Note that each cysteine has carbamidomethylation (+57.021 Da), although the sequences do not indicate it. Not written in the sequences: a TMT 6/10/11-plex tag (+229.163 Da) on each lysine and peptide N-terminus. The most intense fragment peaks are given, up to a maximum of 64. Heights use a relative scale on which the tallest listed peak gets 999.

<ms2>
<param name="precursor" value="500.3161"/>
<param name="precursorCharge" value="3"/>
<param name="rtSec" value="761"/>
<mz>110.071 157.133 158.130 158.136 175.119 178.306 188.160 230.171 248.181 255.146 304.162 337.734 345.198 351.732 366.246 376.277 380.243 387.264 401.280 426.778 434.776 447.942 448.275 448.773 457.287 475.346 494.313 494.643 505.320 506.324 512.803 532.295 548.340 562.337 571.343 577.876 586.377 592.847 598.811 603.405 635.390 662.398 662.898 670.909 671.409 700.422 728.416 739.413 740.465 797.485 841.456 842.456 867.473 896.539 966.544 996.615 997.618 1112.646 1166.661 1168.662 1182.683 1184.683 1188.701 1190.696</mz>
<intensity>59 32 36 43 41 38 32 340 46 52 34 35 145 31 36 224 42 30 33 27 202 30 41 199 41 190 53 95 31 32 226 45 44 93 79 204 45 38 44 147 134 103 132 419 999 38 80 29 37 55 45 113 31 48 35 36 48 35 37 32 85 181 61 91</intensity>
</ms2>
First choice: DKGHQVK [confident]
Modified residues: only the fixed ones; Chemical formula: C58[13C]12H118N15[15N]3O17; Calculated monoisotopic mass: 1497.9236 Da; Precursor mass error: +1.9 ppm; Explained intensity: 36%; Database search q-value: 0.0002; Neutral mass: 1497.926 Da; Residues the ladder does not order: none
Explained peaks: imm. H = 110.071, tag ion = 230.171, b1 = 345.198, b2²⁺ = 351.732, y1 = 376.277, b3²⁺ = 380.243, b4²⁺ = 448.773, y2 = 475.346, p-H2O³⁺ = 494.313, p-NH3³⁺ = 494.643, b5²⁺ = 512.803, b6²⁺ = 562.337, y6²⁺ = 577.876, y3-NH3 = 586.377, y3 = 603.405, y4 = 740.465, y5 = 797.485, b4 = 896.539

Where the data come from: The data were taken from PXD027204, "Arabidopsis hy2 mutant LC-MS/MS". This sample is of Arabidopsis thaliana origin. The sample: strain: Col-4; material: seedlings; genotype: wild type; medium: half-strength Murashige and Skoog, 1% sucrose, agar; fraction: 5. Digestion protease: trypsin. Instrument used: Orbitrap Fusion Lumos. Fragmentation used: HCD.